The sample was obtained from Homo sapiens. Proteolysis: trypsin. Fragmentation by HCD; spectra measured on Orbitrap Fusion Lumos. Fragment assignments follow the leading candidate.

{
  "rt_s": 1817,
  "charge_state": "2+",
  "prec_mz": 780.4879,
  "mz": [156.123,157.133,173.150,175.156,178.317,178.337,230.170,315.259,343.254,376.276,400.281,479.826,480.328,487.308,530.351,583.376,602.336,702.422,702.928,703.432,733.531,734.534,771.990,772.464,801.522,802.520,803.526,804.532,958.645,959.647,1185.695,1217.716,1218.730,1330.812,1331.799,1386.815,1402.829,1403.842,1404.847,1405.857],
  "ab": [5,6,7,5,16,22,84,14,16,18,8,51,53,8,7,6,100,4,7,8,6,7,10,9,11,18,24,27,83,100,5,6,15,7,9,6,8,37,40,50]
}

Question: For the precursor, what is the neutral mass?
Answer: 1558.961 Da [(m/z − 1.00728) × 2].

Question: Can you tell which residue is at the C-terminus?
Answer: Lysine, written K.

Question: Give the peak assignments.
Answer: y4 13C = 959.647, b4 = 602.336, whole tag = 230.170, y4 = 958.645, y4^2 13C = 480.328, y4^2 = 479.826, y1 = 376.276, b1 = 343.254, a1 = 315.259, b3 = 487.308, b2 = 400.281, PQK(tmt) internal = 583.376, y2 = 733.531, y7 = 1217.716

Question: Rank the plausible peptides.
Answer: {"(tmt)-LGSDPQK(tmt)K(tmt)": 0.99}

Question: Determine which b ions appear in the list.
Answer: b1, b2, b3 and b4.

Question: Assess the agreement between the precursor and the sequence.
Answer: m/z (calc) = 780.4898; error = -2.5 ppm.

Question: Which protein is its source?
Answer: Cytosolic non-specific dipeptidase (CNDP2, Q96KP4), residues 85 to 92.

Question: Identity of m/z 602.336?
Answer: m/z 602.336 is assigned as b4, that is, the first 4 residues (LGSD), charge 1+.